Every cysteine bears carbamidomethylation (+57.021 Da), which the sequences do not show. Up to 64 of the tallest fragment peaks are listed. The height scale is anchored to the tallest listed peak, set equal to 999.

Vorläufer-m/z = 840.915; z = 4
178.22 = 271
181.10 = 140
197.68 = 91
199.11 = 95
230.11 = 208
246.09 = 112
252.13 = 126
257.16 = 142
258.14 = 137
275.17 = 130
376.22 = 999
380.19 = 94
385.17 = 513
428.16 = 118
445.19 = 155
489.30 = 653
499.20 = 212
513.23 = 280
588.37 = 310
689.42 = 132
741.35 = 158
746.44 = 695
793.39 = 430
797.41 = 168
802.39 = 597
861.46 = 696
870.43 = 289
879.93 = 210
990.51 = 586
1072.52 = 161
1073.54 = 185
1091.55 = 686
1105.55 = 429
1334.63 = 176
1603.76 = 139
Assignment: GAMNAAWEKLGGATGTLGAPTADQTEDGTVITQK
Assignment confidence: probable
Mods: none | Calculated monoisotopic mass: 3359.6303 Da | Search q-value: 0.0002 | Protein match: LGFP repeat protein (MSMEG_2739, A0QVY4) | Location: 335-368 | Measured neutral mass: 3359.631 Da
Marked peaks: 275.17 y2; 376.22 y3; 489.30 y4; 588.37 y5; 689.42 y6; 746.44 y7; 861.46 y8; 990.51 y9; 1091.55 y10; 1334.63 y12; 1603.76 y15; 802.39 y15++; 445.19 b5; 1072.52 b10; 257.16 y2-H2O; 258.14 y2-NH3; 1073.54 y10-H2O; 793.39 y15-H2O++; 428.16 b5-NH3; 499.20 b6-NH3; 870.43 b19-H2O++; 181.10 internal-PT-H2O; 199.11 internal-PT; 230.11 internal-QT; 246.09 internal-MN; 385.17 internal-PTAD; 513.23 internal-PTADQ

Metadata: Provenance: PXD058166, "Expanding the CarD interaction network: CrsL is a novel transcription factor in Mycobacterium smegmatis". The sample analysed here came from Mycolicibacterium smegmatis. FLAG pull-downs were used to find interaction partners of the essential transcription factor CarD and of ApeB in Mycobacterium smegmatis. Eluates from CarD-FLAG, ApeB-FLAG and untagged wild-type strains were analysed at exponential and stationary growth phase, one run each. Conditions of this sample: material: cells; genotype: CarD-FLAG; treatment: anhydrotetracycline induction; dose: 1 ng/mL anhydrotetracycline; time: stationary phase (24 h); medium: Middlebrook 7H9 with 0.2% glycerol and 0.05% Tween 80; extract: anti-FLAG immunoprecipitation eluate. Enzyme used for proteolysis: trypsin. Instrument: Orbitrap Fusion Lumos (fragmentation by HCD).